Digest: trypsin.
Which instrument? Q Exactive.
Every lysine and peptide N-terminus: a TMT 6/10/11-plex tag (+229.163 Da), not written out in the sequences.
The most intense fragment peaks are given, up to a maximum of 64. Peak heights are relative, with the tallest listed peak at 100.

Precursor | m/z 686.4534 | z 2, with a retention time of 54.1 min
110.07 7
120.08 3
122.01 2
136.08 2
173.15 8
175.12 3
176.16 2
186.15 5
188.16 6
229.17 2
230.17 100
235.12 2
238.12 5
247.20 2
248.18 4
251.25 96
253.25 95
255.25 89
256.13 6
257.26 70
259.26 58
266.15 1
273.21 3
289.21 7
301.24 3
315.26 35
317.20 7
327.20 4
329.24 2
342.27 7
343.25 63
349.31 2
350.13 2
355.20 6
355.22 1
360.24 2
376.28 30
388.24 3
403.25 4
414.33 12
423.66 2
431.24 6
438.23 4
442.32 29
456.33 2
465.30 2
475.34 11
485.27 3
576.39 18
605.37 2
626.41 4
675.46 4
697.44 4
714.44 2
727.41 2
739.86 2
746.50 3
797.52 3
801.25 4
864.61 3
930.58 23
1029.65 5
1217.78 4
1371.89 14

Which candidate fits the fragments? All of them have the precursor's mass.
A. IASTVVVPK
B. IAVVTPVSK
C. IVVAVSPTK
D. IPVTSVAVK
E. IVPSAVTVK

E, sequence IVPSAVTVK. Number of matched b and y ions: 3 for A, 3 for B, 5 for C, 4 for D and 11 for E.

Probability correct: 99%
Peak annotations: 230.17 [intact tag], 238.12 [int. PSA-H2O], 256.13 [int. PSA], 315.26 [a1], 343.25 [b1], 355.20 [int. VPSA], 376.28 [y1], 414.33 [a2], 442.32 [b2], 475.34 [y2], 576.39 [y3], 626.41 [b4], 675.46 [y4], 697.44 [b5], 746.50 [y5], 930.58 [y7], 1029.65 [y8], 1371.89 [precursor]